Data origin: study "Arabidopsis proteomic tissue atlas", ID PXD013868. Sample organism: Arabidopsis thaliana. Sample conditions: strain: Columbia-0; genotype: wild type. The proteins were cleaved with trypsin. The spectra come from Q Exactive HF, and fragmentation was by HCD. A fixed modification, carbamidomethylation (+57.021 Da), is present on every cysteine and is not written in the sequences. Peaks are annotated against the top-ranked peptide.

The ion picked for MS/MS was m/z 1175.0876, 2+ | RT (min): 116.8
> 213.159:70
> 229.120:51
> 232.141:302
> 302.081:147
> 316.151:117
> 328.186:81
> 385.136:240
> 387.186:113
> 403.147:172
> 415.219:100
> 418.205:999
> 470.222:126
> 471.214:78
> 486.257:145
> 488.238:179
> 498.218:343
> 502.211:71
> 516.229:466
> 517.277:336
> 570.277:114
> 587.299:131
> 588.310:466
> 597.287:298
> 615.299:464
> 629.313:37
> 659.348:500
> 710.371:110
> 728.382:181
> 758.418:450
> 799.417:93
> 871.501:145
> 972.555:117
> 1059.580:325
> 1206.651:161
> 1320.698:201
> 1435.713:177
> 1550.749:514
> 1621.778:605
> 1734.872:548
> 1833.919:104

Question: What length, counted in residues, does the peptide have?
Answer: Number of residues: 23.

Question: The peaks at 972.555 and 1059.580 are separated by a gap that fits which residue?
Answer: The spacing of 87.025 matches serine (S), whose residue mass is 87.032.

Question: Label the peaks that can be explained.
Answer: int(LV) at 213.159, int(DL) at 229.120, y2 at 232.141, int(SDL) at 316.151, int(DLV) at 328.186, b4-H2O at 385.136, int(ASDL) at 387.186, b4 at 403.147, int(SDLV) at 415.219, y4 at 418.205, a5 at 488.238, b5-H2O at 498.218, b5 at 516.229, y5 at 517.277, y6 at 588.310, b6-H2O at 597.287, b6 at 615.299, y7 at 659.348, b7-H2O at 710.371, b7 at 728.382, y8 at 758.418, b8 at 799.417, y9 at 871.501, y10 at 972.555, y11 at 1059.580, y12 at 1206.651, y13 at 1320.698, y14 at 1435.713, y15 at 1550.749, y16 at 1621.778, y17 at 1734.872, y18 at 1833.919

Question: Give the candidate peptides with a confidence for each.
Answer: EASDLVLADDNFSTIVAAVGEGR
Confidence in the match: 99%